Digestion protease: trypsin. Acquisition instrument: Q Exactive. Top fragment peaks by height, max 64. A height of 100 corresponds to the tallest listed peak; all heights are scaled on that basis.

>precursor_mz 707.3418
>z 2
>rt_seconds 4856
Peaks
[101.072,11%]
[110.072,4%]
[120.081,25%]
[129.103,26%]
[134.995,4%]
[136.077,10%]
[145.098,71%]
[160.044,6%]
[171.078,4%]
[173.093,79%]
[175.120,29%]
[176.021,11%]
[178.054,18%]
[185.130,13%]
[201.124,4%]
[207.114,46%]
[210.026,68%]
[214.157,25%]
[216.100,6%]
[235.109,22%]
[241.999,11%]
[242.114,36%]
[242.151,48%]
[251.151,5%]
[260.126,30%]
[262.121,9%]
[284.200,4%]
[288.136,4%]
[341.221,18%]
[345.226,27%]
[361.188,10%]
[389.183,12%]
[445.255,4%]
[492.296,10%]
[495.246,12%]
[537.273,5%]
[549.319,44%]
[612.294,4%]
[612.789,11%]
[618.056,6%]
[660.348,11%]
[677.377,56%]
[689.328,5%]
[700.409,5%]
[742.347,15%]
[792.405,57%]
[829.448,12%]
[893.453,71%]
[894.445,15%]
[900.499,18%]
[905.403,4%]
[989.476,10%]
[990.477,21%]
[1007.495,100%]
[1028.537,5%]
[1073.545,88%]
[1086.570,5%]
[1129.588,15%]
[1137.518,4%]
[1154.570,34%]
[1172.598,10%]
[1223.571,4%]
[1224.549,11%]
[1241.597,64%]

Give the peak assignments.
y1 = 175.120; y3 = 345.226; y4 = 492.296; y5 = 549.319; y6 = 677.377; y7 = 792.405; y8 = 893.453; y9 = 1007.495; y10 = 1154.570; y11 = 1241.597; b2 = 173.093; b3 = 260.126; y6-NH3 = 660.348; y9-NH3 = 990.477; y9-H2O++ = 495.246; y11-H2O++ = 612.294; y11-NH3++ = 612.789; b3-H2O = 242.114; b4-H2O = 389.183; a2 = 145.098; internal SF-CO = 207.114; internal NT = 216.100; internal SF = 235.109; internal FN = 262.121; imm(Q) = 101.072; imm(F) = 120.081

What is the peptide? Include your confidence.
TASFNTDQGFGLR, probability 99%

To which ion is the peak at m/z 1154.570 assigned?
The signal at m/z 1154.570 is annotated y10: the last 10 residues (FNTDQGFGLR), charge 1+.

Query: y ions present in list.
y1, y3, y4, y5, y6, y7, y8, y9, y10 and y11.

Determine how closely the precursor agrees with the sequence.
Computed m/z 707.3415, giving +0.4 ppm error.